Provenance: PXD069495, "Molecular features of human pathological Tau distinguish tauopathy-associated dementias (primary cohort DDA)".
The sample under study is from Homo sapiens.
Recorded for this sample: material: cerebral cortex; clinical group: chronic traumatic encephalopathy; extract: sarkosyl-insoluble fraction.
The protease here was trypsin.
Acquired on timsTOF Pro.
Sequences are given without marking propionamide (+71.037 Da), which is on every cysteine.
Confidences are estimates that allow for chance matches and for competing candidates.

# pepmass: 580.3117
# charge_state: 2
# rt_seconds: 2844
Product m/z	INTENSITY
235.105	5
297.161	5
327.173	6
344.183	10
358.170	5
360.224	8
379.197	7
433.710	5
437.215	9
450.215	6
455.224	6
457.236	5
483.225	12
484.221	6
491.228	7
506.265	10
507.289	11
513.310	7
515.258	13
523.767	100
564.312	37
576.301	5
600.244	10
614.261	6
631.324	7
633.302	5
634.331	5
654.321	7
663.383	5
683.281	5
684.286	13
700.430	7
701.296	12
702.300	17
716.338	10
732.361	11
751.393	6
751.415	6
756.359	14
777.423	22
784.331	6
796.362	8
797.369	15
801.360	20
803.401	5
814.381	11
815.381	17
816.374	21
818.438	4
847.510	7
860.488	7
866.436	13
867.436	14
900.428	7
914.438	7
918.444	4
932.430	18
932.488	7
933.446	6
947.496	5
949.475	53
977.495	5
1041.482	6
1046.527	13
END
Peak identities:
* 360.224 = y3 +NVK
* 507.289 = y4 +F
* 564.312 = y5 +G
* 663.383 = y6 +V
* 777.423 = y7 +N
* 949.475 = y9 +GD
* 1046.527 = y10 +P
* 523.767 = y10++
* 914.438 = b9
* 515.258 = y10-NH3++
Proposed sequence: LPGDNVGFNVK
Probability correct: 0.99
Other possibilities: n/a
Mods: none | Molecular formula: C52H82N14O16 | Calculated mass: 1158.6033 Da | Matched intensity: 37% | Backbone bonds with an ion: 8 of 10 | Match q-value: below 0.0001 | Neutral mass: 1158.609 Da | Termini: one end was not made by the enzyme